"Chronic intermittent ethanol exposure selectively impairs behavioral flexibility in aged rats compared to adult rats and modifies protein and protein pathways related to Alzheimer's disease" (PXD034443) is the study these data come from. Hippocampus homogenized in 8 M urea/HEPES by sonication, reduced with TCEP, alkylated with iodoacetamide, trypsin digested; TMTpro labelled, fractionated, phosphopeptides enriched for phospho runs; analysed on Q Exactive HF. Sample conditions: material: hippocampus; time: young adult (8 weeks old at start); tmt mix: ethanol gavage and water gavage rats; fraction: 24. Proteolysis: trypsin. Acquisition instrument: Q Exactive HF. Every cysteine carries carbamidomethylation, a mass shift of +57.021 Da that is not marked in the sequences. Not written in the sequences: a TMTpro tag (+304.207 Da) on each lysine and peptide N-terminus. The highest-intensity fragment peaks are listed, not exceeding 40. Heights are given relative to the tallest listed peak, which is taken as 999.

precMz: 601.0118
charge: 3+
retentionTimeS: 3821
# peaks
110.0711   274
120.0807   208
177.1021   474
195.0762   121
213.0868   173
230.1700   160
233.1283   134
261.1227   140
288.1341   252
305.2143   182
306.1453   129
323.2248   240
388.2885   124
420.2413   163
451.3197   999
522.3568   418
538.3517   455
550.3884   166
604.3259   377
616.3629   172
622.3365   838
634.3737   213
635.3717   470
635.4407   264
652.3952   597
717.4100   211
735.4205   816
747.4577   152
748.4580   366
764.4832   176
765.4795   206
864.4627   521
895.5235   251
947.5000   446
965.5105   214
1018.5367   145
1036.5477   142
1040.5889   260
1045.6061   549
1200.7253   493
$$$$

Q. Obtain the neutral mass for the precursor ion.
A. 1800.014 Da, the result of (m/z minus 1.00728) times 3.

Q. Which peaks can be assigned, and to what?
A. 305.2143 [intact tag], 420.2413 [b1], 451.3197 [y1], 538.3517 [y2], 604.3259 [b3-H2O], 622.3365 [b3], 635.3717 [y3-NH3], 652.3952 [y3], 717.4100 [b4-H2O], 735.4205 [b4], 748.4580 [y4-NH3], 765.4795 [y4], 864.4627 [b5], 947.5000 [b6-H2O], 965.5105 [b6], 1018.5367 [b7-H2O], 1036.5477 [b7]

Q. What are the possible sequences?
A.
1) DTTLETALNSK - 99%

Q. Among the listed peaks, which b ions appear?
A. b1, b3, b4, b5, b6 and b7.

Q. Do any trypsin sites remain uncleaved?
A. None present.

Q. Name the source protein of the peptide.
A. SWI/SNF-related matrix-associated actin-dependent regulator of chromatin a2 (Smarca2, Q6DUH4), residues 410 to 420 (shared; other genes: 1).

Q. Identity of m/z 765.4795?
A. m/z 765.4795 is identified as y4, representing the last 4 residues (LNSK), charge 1+.